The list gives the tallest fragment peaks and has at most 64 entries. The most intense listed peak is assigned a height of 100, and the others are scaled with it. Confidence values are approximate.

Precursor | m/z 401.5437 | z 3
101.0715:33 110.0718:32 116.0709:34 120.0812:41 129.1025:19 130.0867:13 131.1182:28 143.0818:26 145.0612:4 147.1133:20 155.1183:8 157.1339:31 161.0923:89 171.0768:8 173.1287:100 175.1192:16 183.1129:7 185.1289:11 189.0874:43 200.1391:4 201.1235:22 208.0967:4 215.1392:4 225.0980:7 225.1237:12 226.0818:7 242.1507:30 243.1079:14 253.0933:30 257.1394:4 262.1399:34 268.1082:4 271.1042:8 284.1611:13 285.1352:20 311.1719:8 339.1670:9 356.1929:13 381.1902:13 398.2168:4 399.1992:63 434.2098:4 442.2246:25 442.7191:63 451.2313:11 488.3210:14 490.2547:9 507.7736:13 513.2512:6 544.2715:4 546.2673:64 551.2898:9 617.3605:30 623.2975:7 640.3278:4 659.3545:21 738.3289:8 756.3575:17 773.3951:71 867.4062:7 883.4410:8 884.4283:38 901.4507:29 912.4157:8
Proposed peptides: {"TSLQNLFHDK": "confident, 99%"}
Calculated monoisotopic mass: 1201.6091 Da; Matched intensity: 76%; Bonds covered: 9 of 9; Protein match: Ubiquitin carboxyl-terminal hydrolase 48 (USP48, Q5ZM45); Protein positions: 717-726; Protein's organism: Gallus gallus; Precursor neutral mass: 1201.609 Da; Residues whose order the peaks leave open: none
Fragment assignments: y1 at 147.1133, y2 at 262.1399, y3 at 399.1992, y4 at 546.2673, y5 at 659.3545, y6 at 773.3951, y7 at 901.4507, y7++ at 451.2313, y8++ at 507.7736, y9++ at 551.2898, b2 at 189.0874, b5 at 544.2715, y1-H2O at 129.1025, y1-NH3 at 130.0867, y3-H2O at 381.1902, y7-H2O at 883.4410, y7-NH3 at 884.4283, y7-H2O++ at 442.2246, y7-NH3++ at 442.7191, b2-H2O at 171.0768, b3-H2O at 284.1611, b6-NH3 at 640.3278, a2 at 161.0923, int SL-CO at 173.1287, int SL-H2O at 183.1129, int SL at 201.1235, int HD-CO at 225.0980, int LQ at 242.1507, int QN at 243.1079, int HD at 253.0933, int FH-CO at 257.1394, int FH at 285.1352, int LQN at 356.1929, int LFH at 398.2168, imm(Q) at 101.0715, imm(H) at 110.0718, imm(F) at 120.0812

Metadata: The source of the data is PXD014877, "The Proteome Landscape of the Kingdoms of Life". Recorded for this sample: organism: Gallus gallus; fraction: high-pH fraction 7. Proteins were cut into peptides with trypsin. Instrument: Q Exactive; fragmentation: HCD.